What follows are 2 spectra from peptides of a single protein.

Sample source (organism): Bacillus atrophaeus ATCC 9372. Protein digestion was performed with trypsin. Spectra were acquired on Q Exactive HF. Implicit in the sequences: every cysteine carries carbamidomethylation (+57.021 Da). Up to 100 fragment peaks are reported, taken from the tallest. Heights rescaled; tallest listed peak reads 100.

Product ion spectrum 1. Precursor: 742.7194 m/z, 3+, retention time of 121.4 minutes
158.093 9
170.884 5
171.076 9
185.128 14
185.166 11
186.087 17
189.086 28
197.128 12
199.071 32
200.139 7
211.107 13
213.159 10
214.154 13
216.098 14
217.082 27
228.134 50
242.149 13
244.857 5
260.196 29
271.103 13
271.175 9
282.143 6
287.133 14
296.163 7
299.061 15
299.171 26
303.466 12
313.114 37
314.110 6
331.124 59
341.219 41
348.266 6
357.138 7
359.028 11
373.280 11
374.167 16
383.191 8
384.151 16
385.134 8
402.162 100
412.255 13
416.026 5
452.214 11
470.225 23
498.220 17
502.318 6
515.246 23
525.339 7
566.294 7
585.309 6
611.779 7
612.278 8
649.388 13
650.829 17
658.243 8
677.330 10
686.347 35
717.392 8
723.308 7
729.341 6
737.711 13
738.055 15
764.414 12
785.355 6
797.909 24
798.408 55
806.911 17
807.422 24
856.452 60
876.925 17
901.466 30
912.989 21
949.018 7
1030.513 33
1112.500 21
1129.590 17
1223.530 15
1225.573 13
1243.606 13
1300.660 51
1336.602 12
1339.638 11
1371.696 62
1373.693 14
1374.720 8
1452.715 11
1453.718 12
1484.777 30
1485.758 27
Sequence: DTNALVQIAGNVEHDFEILK [99%]
Peak annotations:
m/z 260.20: y2
m/z 373.28: y3
m/z 502.32: y4
m/z 649.39: y5
m/z 764.41: y6
m/z 901.47: y7
m/z 1030.51: y8
m/z 1129.59: y9
m/z 1300.66: y11
m/z 650.83: y11++
m/z 1371.70: y12
m/z 686.35: y12++
m/z 1484.78: y13
m/z 806.91: y14++
m/z 856.45: y15++
m/z 912.99: y16++
m/z 217.08: b2
m/z 331.12: b3
m/z 402.16: b4
m/z 515.25: b5
m/z 677.33: y12-H2O++
m/z 797.91: y14-H2O++
m/z 798.41: y14-NH3++
m/z 199.07: b2-H2O
m/z 313.11: b3-H2O
m/z 384.15: b4-H2O
m/z 385.13: b4-NH3
m/z 498.22: b5-NH3
m/z 189.09: a2
m/z 374.17: a4
m/z 158.09: internal NA-CO
m/z 185.13: internal AL
m/z 185.17: internal LV-CO
m/z 186.09: internal NA
m/z 200.14: internal VQ-CO
m/z 213.16: internal LV
m/z 214.15: internal QI-CO
m/z 216.10: internal TN
m/z 228.13: internal VQ
m/z 242.15: internal QI
m/z 287.13: internal TNA
m/z 299.17: internal NAL
m/z 341.22: internal LVQ
m/z 412.26: internal ALVQ

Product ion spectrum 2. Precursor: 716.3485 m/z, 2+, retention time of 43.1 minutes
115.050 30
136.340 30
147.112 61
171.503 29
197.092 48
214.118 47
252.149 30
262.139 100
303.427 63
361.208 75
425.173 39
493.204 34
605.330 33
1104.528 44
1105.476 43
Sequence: VNNNQQEMLVDK [99%]
Peak annotations:
m/z 147.11: y1
m/z 262.14: y2
m/z 361.21: y3
m/z 605.33: y5
m/z 1104.53: y9
m/z 214.12: b2
m/z 197.09: b2-NH3
m/z 425.17: b4-NH3

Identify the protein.
UDP-glucose 6-dehydrogenase (BATR1942_16035, A0ABN3ZES7).

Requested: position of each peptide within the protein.
DTNALVQIAGNVEHDFEILK (264-283), VNNNQQEMLVDK (288-299).

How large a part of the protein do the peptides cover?
They cover 32 of 438 residues (7%).